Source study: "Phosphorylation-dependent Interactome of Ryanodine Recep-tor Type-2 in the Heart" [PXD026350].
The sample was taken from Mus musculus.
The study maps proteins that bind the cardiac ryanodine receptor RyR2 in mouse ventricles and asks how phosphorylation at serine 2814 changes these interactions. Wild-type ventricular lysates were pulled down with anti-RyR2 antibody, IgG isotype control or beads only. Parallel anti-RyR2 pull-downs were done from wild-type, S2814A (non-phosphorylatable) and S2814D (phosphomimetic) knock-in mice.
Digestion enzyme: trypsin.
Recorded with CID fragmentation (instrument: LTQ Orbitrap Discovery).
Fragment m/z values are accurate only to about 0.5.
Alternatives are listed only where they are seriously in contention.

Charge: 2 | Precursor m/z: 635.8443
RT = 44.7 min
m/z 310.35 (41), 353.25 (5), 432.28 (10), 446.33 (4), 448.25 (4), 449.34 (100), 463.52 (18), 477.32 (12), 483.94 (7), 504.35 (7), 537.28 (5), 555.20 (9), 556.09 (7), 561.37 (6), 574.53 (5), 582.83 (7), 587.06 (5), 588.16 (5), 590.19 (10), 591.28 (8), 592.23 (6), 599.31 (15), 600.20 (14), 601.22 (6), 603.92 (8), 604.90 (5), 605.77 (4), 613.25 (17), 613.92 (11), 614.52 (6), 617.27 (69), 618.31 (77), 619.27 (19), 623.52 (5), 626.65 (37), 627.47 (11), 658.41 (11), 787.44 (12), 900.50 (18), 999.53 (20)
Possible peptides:
* (cam)-LTVIEPAWER [70%]
Observed mass: 1269.674 Da
Peaks accounted for: y(4) 561.37, y(5) 658.41, y(6) 787.44, y(7) 900.50, y(8) 999.53, b(5) 613.25, b(3)-H2O 353.25, parent-H2O²⁺ 626.65